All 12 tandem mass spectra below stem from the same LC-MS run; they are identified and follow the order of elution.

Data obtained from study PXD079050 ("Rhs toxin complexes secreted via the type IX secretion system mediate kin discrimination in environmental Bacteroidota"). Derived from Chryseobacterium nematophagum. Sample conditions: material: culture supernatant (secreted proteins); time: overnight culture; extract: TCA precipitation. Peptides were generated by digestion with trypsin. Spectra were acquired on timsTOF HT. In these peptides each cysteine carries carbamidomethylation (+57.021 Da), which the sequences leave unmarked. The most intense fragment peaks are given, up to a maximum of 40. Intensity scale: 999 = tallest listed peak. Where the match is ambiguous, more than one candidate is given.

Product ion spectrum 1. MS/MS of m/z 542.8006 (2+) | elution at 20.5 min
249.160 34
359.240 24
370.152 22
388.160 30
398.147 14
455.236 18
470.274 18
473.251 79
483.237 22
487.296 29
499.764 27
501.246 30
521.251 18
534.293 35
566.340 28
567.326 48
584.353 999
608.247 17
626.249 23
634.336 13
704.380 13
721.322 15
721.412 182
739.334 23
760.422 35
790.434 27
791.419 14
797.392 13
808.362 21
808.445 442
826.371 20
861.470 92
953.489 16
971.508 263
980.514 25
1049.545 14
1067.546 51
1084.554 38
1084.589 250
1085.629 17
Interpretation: IYSHPQALR (0.99)
Modified residues: none; Precursor error: +3.8 ppm; Cleavages seen: 7 of 8
Fragment matches: a2 at 249.160 | y3 at 359.240 | int(YSH-H2O) at 370.152 | int(YSH) at 388.160 | y4-NH3 at 470.274 | a4 at 473.251 | b4-H2O at 483.237 | y4 at 487.296 | b4 at 501.246 | y5-NH3 at 567.326 | y5 at 584.353 | y6-NH3 at 704.380 | y6 at 721.412 | y7-H2O at 790.434 | y7-NH3 at 791.419 | b7 at 797.392 | y7 at 808.445 | y8-H2O at 953.489 | y8 at 971.508 | parent at 1084.589
Apparently also in the isolation window: SHTNGELSLK (2+), giving b6 at 626.249 | b7 at 739.334 | y7 at 760.422 | b8 at 826.371 | y8 at 861.470

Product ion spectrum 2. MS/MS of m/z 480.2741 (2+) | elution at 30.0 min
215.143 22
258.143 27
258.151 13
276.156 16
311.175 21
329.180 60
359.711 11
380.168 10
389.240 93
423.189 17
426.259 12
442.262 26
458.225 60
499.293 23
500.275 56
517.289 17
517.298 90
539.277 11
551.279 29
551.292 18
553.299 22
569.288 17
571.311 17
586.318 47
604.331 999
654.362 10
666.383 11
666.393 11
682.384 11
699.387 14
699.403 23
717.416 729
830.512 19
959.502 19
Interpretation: EIISQLEK (0.99)
Modified residues: none; Precursor error: +0.1 ppm; Cleavages seen: 5 of 7; Organism: Chryseobacterium nematophagum
Fragment matches: y2-H2O at 258.143 | y2 at 276.156 | int(ISQ) at 329.180 | y3 at 389.240 | int(SQLE) at 458.225 | y4-H2O at 499.293 | y4-NH3 at 500.275 | y4 at 517.298 | b5-H2O at 553.299 | b5 at 571.311 | y5-H2O at 586.318 | y5 at 604.331 | b6-H2O at 666.383 | y6-H2O at 699.403 | y6 at 717.416

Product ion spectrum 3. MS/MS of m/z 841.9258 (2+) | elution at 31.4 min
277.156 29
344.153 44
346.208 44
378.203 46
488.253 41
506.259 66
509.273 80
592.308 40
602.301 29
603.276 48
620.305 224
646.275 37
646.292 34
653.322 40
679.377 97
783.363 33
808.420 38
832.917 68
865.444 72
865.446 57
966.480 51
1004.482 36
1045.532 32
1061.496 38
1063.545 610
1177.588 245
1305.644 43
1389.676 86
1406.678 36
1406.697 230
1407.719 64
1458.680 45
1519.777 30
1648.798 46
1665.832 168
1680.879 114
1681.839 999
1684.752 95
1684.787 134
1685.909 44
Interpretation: YLTQNPTGEGLYQAK (0.99)
Modified residues: none; Precursor error: +3.5 ppm; Cleavages seen: 12 of 14; Organism: Chryseobacterium nematophagum
Fragment matches: b2 at 277.156 | y3 at 346.208 | b3 at 378.203 | b4-H2O at 488.253 | b4 at 506.259 | y4 at 509.273 | a5 at 592.308 | b5-H2O at 602.301 | b5-NH3 at 603.276 | b5 at 620.305 | y12^2 at 653.322 | y6 at 679.377 | y7 at 808.420 | parent-H2O^2 at 832.917 | y8 at 865.444 | y9 at 966.480 | b9 at 1004.482 | y10-H2O at 1045.532 | b10 at 1061.496 | y10 at 1063.545 | y11 at 1177.588 | y12 at 1305.644 | y13-NH3 at 1389.676 | y13 at 1406.697 | y14 at 1519.777

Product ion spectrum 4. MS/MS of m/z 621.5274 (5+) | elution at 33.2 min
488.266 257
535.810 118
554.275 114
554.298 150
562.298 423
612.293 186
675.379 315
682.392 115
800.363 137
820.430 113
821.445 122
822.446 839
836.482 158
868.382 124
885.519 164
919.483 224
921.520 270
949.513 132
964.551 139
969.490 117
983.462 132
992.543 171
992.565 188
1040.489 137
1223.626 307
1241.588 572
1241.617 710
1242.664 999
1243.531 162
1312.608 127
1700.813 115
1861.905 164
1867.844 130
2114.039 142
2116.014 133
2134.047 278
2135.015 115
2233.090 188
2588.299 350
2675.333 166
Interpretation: IITTSGGGALVCHTQEDKDKAVFLSTQAR (0.90)
Modified residues: only the fixed ones; Precursor error: +7.7 ppm; Cleavages seen: 9 of 28
Fragment matches: y9-NH3^2 at 488.266 | y5 at 562.298 | y6 at 675.379 | y12^2 at 682.392 | y7 at 822.446 | y8 at 921.520 | y18-H2O at 2116.014 | y18 at 2134.047 | y19 at 2233.090 | y24 at 2588.299 | y25 at 2675.333

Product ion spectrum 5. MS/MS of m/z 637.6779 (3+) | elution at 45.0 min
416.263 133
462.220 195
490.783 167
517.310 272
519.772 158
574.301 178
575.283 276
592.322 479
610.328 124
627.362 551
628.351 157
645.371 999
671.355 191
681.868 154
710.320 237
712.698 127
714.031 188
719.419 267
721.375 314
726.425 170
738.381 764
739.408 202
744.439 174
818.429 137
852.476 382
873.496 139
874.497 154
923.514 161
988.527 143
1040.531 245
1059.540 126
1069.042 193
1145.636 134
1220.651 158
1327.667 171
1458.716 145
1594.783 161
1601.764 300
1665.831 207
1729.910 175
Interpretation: QHNVLFIADEVQTGIAR (0.99)
Modified residues: none; Precursor error: +5.7 ppm; Cleavages seen: 8 of 16; Organism: Chryseobacterium nematophagum
Fragment matches: y4 at 416.263 | y5 at 517.310 | b9^2 at 519.772 | b5 at 592.322 | y6-H2O at 627.362 | y6 at 645.371 | b6-H2O at 721.375 | y7-H2O at 726.425 | y7 at 744.439 | b7 at 852.476 | b8 at 923.514 | y10 at 1059.540

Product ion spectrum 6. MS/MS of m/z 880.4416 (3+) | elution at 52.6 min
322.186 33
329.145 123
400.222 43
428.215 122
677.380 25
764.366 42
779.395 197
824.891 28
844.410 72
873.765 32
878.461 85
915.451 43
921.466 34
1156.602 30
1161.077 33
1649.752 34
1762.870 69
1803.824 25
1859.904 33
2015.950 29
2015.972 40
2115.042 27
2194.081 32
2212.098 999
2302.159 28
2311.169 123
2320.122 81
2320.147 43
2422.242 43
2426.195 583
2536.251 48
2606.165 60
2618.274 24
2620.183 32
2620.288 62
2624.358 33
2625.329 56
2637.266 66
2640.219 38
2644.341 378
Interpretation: NVDVPVLVMHGEDDQIVPFETTGK (0.90)
Modified residues: none; Precursor error: +3.1 ppm; Cleavages seen: 9 of 23
Fragment matches: b3 at 329.145 | a4 at 400.222 | b4 at 428.215 | int(PVLVMH) at 677.380 | y7 at 779.395 | b15^2 at 824.891 | y8 at 878.461 | y16 at 1803.824 | y18 at 2015.972 | y19 at 2115.042 | y20-H2O at 2194.081 | y20 at 2212.098 | y21 at 2311.169 | y22 at 2426.195

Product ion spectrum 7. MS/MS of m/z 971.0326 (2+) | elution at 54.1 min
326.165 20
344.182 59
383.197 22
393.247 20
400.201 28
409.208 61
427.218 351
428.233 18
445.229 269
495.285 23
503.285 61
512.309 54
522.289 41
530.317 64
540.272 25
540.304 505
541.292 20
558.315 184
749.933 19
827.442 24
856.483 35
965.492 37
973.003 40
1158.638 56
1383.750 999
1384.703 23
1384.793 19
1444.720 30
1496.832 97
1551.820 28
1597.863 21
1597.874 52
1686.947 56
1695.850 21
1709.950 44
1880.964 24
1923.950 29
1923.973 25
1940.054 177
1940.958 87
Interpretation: TEITIPQSQVDLLNELK (0.90)
Modified residues: none; Precursor error: +2.1 ppm; Cleavages seen: 5 of 16; Organism: Chryseobacterium nematophagum
Fragment matches: b3 at 344.182 | b4-H2O at 427.218 | b4 at 445.229 | y4 at 503.285 | a5 at 530.317 | b5-H2O at 540.304 | b5 at 558.315 | y10 at 1158.638 | y12 at 1383.750 | y13 at 1496.832 | y14 at 1597.874

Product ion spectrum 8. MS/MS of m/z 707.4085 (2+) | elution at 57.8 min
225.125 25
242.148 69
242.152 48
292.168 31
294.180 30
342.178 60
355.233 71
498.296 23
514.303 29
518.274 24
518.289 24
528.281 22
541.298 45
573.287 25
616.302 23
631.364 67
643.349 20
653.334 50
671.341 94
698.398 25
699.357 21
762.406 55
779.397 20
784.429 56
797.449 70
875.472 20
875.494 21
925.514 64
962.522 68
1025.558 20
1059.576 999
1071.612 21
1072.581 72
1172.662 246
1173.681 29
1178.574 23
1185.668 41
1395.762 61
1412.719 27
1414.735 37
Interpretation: IQIPSIMLELEK (0.99)
Modified residues: none; Precursor error: +5.3 ppm; Cleavages seen: 8 of 11; Organism: Chryseobacterium nematophagum
Fragment matches: b2-NH3 at 225.125 | b2 at 242.148 | b3 at 355.233 | y4 at 518.289 | y5 at 631.364 | int(PSIMLE) at 671.341 | parent-H2O^2 at 698.398 | y6 at 762.406 | y7 at 875.494 | y8 at 962.522 | b9 at 1025.558 | y9 at 1059.576 | y10 at 1172.662
Apparently also in the isolation window: NNLFQVGLAYKF (2+), giving y2 at 294.180 | b3 at 342.178 | y4 at 528.281 | y8 at 925.514 | y9 at 1072.581 | y10 at 1185.668

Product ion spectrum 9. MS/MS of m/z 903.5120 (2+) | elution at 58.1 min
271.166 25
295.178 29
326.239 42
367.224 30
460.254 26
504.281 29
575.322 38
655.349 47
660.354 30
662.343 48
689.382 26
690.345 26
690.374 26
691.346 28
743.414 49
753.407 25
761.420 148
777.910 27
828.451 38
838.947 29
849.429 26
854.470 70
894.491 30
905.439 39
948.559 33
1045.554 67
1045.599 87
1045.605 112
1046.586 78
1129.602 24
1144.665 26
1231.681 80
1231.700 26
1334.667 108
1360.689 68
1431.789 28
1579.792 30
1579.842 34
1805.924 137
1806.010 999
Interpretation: VKFEASVPLFEDILAK (0.90)
Modified residues: none; Precursor error: +6.6 ppm; Cleavages seen: 6 of 15
Fragment matches: b4 at 504.281 | b5 at 575.322 | b6 at 662.343 | b7-H2O at 743.414 | b7 at 761.420 | parent-H2O^2 at 894.491 | y8 at 948.559 | y9 at 1045.599 | y10 at 1144.665 | y11 at 1231.700 | y13 at 1431.789 | parent at 1806.010

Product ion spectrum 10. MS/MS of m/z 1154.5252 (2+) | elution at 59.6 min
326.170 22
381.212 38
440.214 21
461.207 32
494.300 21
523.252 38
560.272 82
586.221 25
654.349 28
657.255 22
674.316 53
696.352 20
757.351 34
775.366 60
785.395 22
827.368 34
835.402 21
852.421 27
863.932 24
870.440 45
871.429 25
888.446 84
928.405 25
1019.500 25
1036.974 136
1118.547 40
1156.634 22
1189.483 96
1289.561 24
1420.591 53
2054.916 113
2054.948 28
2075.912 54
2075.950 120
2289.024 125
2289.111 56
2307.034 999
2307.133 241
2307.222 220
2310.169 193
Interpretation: SFPEVNTLMVCDMSSDIFSK as its M+1 isotope (0.90)
Modified residues: only the fixed ones; Cleavages seen: 11 of 19
Fragment matches: int(PEV) at 326.170 | y3 at 381.212 | int(PEVN) at 440.214 | b4 at 461.207 | y4 at 494.300 | b5 at 560.272 | int(PEVNTL) at 654.349 | b6 at 674.316 | y6 at 696.352 | b7-H2O at 757.351 | b7 at 775.366 | b8-H2O at 870.440 | b8-NH3 at 871.429 | b8 at 888.446 | b9 at 1019.500 | y18^2 at 1036.974 | b10 at 1118.547 | y10 at 1189.483 | y18-H2O at 2054.916 | parent at 2307.034

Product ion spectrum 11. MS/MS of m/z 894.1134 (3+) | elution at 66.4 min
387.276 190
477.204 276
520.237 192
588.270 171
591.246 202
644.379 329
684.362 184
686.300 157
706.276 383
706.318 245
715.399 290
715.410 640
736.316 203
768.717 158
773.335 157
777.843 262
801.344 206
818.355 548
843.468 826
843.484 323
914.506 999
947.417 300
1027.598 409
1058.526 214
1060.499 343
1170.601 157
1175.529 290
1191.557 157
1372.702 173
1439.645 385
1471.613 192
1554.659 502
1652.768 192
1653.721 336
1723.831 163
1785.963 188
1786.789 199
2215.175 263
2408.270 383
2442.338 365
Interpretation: LM[Oxidation]TDNDIQLDYTDVLAQAEQLVR (0.99)
Modified residues: oxidation on M2; Precursor error: +4.6 ppm; Cleavages seen: 14 of 22; Organism: Chryseobacterium nematophagum
Fragment matches: y3 at 387.276 | b4 at 477.204 | b5 at 591.246 | y5 at 644.379 | b6 at 706.276 | y6 at 715.410 | b7-H2O at 801.344 | y7 at 843.468 | y8 at 914.506 | b8 at 947.417 | y9 at 1027.598 | b9 at 1060.499 | b10 at 1175.529 | b12 at 1439.645 | b13 at 1554.659 | b14 at 1653.721

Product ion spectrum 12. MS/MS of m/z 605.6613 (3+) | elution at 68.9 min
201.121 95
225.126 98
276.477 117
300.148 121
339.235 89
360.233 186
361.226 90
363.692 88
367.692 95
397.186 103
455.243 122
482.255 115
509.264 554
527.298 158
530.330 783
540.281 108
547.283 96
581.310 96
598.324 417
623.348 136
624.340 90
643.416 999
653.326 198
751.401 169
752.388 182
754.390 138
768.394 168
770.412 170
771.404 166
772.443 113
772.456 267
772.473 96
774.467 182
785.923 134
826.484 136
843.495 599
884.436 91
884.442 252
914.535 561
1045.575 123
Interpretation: EVANIAATMAAELGLNVK (0.90)
Modified residues: none; Precursor error: +0.7 ppm; Cleavages seen: 7 of 17; Organism: Chryseobacterium nematophagum
Fragment matches: a2 at 201.121 | b5-H2O at 509.264 | y5 at 530.330 | b6 at 598.324 | y6 at 643.416 | b8-H2O at 752.388 | b8 at 770.412 | y7 at 772.456 | y8 at 843.495 | y9 at 914.535 | y10 at 1045.575